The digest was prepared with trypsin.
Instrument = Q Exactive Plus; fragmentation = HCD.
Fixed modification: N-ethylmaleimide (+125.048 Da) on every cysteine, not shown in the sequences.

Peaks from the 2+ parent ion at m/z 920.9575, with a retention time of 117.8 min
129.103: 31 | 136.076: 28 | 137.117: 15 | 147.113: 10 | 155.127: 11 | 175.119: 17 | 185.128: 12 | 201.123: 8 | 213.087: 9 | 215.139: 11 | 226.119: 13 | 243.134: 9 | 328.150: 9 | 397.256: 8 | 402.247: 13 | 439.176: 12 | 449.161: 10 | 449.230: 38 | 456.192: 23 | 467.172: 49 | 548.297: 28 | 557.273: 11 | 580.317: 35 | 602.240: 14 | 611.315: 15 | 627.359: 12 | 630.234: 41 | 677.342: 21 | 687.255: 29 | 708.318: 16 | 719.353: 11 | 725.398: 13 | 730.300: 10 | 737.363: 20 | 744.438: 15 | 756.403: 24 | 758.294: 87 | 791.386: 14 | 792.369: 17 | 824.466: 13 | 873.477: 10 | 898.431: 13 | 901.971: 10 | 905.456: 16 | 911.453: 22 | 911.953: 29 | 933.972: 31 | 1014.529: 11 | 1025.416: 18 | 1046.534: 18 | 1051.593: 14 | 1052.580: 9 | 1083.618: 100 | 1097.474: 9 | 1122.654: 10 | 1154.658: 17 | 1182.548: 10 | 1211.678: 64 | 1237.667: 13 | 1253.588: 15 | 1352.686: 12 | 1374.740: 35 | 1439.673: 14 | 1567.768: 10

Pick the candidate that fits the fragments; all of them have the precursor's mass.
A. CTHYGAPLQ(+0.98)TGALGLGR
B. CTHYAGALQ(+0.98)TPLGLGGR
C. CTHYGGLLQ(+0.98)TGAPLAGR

Choice A (CTHYGAPLQ(+0.98)TGALGLGR).

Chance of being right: 0.99
Ion assignments:
| m/z | ion |
|---|---|
| 175.119 | y1 |
| 402.247 | y4 |
| 744.438 | y8 |
| 873.477 | y9 |
| 1083.618 | y11 |
| 1154.658 | y12 |
| 1211.678 | y13 |
| 1374.740 | y14 |
| 756.403 | y15^2 |
| 467.172 | b3 |
| 630.234 | b4 |
| 687.255 | b5 |
| 758.294 | b6 |
| 1097.474 | b9 |
| 1439.673 | b13 |
| 449.161 | b3-H2O |
| 439.176 | a3 |
| 602.240 | a4 |
| 730.300 | a6 |
| 911.953 | precursor-H2O^2 |
| 185.128 | internal AL |
| 215.139 | internal LQ(+0.98)-CO |
| 226.119 | internal GAP |
| 243.134 | internal LQ(+0.98) |
| 136.076 | immonium Y |